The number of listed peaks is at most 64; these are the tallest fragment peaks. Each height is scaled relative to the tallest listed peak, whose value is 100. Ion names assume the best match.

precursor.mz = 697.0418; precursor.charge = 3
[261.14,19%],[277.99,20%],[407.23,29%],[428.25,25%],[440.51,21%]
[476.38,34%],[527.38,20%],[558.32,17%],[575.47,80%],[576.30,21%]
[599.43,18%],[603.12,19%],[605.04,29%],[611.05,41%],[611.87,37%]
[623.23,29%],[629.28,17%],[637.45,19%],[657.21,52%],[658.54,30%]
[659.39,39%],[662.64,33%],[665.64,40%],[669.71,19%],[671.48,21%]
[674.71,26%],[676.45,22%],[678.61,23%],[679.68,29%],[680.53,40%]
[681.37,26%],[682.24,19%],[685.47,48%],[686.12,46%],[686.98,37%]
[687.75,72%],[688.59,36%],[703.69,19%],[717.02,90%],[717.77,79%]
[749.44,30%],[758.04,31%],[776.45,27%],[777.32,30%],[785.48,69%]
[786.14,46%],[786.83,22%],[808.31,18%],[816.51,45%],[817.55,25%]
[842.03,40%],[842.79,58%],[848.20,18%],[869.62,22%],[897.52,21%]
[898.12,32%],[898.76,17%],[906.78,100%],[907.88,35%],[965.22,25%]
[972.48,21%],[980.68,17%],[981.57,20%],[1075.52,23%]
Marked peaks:
906.78 → y16++
717.02 → y13++
575.47 → y6
785.48 → y14++
657.21 → b5
816.51 → y8
611.05 → y11++
842.03 → y15++
476.38 → y5
758.04 → b12++
407.23 → b3
817.55 → y8 isotope
869.62 → b7
972.48 → b17++
576.30 → y6 isotope
277.99 → b2
637.45 → b10++
261.14 → y3
703.69 → y7
558.32 → y6-NH3
Peptide call: NYELHPDKYILKVSQGGK
P(correct): 99%
Precursor error: +1.5 ppm | Matched intensity: 37% | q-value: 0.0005 | Residues whose order the peaks leave open: N1-Y2, P6-D7, K8-I10, S14-Q15

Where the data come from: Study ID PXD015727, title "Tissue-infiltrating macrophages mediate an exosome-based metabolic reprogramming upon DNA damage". Source organism: Mus musculus. The sample: run type: fraction series; material: bone marrow-derived macrophage conditioned medium; medium: serum-free medium; time: 24 hours culture; extract: SDS-PAGE gel slices, in-gel trypsin digest. Peptides were produced with trypsin as the protease. The measurements were made on LTQ Orbitrap. Expect fragment mass errors of up to 0.5 m/z.